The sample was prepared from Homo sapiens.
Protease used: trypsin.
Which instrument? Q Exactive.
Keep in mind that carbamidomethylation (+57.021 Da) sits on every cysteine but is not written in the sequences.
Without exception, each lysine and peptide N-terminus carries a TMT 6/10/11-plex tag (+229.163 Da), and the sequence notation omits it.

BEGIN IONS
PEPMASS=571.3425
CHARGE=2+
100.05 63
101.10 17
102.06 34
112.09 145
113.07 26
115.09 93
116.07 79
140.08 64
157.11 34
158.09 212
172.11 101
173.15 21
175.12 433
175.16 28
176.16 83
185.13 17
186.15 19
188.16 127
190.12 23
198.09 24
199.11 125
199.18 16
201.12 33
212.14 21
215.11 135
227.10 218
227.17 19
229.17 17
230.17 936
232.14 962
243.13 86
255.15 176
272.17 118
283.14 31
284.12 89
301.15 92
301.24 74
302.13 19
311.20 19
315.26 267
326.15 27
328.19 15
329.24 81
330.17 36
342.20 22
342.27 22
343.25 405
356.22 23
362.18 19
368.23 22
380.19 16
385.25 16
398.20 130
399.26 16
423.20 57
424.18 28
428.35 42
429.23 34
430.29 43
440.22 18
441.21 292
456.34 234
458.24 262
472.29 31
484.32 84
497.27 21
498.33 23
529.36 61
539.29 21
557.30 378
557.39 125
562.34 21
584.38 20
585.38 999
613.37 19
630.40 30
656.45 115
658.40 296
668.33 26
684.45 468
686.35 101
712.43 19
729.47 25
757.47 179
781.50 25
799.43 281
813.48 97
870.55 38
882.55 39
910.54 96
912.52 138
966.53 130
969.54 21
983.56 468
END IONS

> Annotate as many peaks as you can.
585.38: b3, 232.14: y2, 230.17: cleaved tag, 684.45: b4, 175.12: y1, 343.25: b1, 557.30: y5, 441.21: y4-NH3, 799.43: y7, 315.26: a1, 458.24: y4, 456.34: b2, 227.10: int PE, 158.09: y1-NH3, 112.09: immonium R-NH3, 215.11: y2-NH3, 199.11: int PE-CO, 557.39: a3, 656.45: a4, 686.35: y6, 910.54: b6, 284.12: int PEG, 243.13: int LE, 428.35: a2, 882.55: a6, 157.11: y1-H2O, 102.06: immonium E, 668.33: y6-H2O, 781.50: b5, 342.20: int LEV, 539.29: y5-H2O, 562.34: parent-H2O++, 440.22: y4-H2O

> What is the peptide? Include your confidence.
LLEVPEGR
Certainty: very strong